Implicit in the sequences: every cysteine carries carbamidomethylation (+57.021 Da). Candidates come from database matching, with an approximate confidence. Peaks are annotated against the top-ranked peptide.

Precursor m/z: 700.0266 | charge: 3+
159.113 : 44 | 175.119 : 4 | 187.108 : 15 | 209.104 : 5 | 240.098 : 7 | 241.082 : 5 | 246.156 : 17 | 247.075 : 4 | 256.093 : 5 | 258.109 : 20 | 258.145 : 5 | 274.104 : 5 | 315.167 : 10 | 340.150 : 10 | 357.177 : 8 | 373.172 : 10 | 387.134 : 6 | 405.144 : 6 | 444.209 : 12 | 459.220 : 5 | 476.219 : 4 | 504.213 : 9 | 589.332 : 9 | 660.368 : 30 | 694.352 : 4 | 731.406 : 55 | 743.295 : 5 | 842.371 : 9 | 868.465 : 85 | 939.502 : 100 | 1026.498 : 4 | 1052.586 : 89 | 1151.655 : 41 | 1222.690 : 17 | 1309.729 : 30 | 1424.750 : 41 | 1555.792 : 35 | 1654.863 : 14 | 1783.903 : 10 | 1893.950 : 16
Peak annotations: {"y1": 175.12, "y2": 246.16, "y5": 589.33, "y6": 660.37, "y7": 731.41, "y8": 868.47, "y9": 939.50, "y10": 1052.59, "y11": 1151.66, "y12": 1222.69, "y13": 1309.73, "y14": 1424.75, "y15": 1555.79, "y16": 1654.86, "y17": 1783.90, "b2": 187.11, "b3": 315.17, "b4": 444.21, "y18-H2O": 1893.95, "a2": 159.11, "parent-NH3^3": 694.35, "int(AH)": 209.10, "int(QE-H2O)": 240.10, "int(MD)": 247.08, "int(DSA-H2O)": 256.09, "int(QE)": 258.11, "int(SAV)": 258.15, "int(DSA)": 274.10, "int(VQE)": 357.18, "int(DSAV)": 373.17, "int(MDSA)": 405.14}
Sequence: SVQEVMDSAVIAHAATLEAR, 99%
Molecular formula: C88H148N26O31S
Monoisotopic mass: 2097.0525 Da
Explained intensity: 93%
Bond coverage: 16 of 19
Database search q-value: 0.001
Residues the ladder does not order: S1-V2, T16-E18

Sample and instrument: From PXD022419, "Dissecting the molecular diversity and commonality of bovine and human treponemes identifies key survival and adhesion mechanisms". Conditions of this sample: organism: Treponema phagedenis; material: cell pellet. Proteins were proteolysed with trypsin. The mass spectrometer used for acquisition was Q Exactive.